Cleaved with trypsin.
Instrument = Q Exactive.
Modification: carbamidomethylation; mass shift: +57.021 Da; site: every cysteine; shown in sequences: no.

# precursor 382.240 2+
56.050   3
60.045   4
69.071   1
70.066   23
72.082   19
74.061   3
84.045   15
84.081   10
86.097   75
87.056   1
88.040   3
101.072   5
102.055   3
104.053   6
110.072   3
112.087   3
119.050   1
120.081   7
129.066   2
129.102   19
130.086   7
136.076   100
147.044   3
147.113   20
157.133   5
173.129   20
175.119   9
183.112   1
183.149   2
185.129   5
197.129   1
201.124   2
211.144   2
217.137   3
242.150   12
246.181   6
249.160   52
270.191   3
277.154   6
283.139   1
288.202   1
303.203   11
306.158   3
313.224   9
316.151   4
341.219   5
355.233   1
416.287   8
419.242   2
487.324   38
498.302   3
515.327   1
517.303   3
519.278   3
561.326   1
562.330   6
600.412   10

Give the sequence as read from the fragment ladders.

Precursor record: m/z 382.240 | charge 2+ | neutral mass 762.465 Da.

y series (read from the C-terminus; start 19.018, water plus a proton):
y1 147.113: +128.095 = K
y2 246.181: +99.068 = V
y3 303.203: +57.022 = G
y4 416.287: +113.084 = L/I
y5 487.324: +71.037 = A
y6 600.412: +113.088 = L/I
Interval from the last y ion to the full peptide (MH+): 163.06 = Y

The match is the peptide YIALGVK. Its calculated mass is 762.464 Da. The ladders do not distinguish L from I.

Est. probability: 99%
Assignments: {"72.082": "imm. V", "84.081": "imm. K-NH3", "86.097": "imm. L/I", "129.102": "y1-H2O", "130.086": "y1-NH3", "136.076": "imm. Y", "147.113": "y1", "157.133": "int IA-CO", "185.129": "int IA", "242.150": "int ALG", "246.181": "y2", "249.160": "a2", "277.154": "b2", "303.203": "y3", "341.219": "int ALGV", "355.233": "int IALG", "416.287": "y4", "487.324": "y5", "600.412": "y6"}